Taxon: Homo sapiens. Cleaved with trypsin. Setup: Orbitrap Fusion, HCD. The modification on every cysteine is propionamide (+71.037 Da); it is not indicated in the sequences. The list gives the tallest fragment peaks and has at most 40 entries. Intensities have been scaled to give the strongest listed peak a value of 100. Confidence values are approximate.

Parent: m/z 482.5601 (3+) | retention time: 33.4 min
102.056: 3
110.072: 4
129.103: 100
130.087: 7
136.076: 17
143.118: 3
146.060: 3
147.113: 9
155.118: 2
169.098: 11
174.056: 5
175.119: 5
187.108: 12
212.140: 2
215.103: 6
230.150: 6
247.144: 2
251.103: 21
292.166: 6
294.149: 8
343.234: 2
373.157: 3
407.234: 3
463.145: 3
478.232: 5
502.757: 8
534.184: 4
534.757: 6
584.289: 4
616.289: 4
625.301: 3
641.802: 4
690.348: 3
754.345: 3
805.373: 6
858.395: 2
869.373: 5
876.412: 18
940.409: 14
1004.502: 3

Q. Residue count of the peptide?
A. 11 residues.

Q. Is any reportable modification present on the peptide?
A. Yes. To report: dioxidation on W8 and oxidation on M10.

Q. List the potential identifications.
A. {"VDYKADEW(+31.99)LM(+15.99)K": "probable"}

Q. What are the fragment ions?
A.
102.056: immonium E
129.103: y(1)-H2O
130.087: y(1)-NH3
136.076: immonium Y
147.113: y(1)
187.108: a(2)
215.103: b(2)
230.150: y(2)-CH4SO
294.149: y(2)
343.234: y(3)-CH4SO
407.234: y(3)
463.145: internal DEW(+31.99)
478.232: internal DYKA
502.757: y(8)-CH4SO++
534.184: internal ADEW(+31.99)
534.757: y(8)++
584.289: y(9)-CH4SO++
616.289: y(9)++
625.301: y(4)
690.348: y(5)-CH4SO
754.345: y(5)
805.373: y(6)-CH4SO
869.373: y(6)
876.412: y(7)-CH4SO
940.409: y(7)
1004.502: y(8)-CH4SO

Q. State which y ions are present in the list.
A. y1, y2, y3, y4, y5, y6, y7, y8 and y9.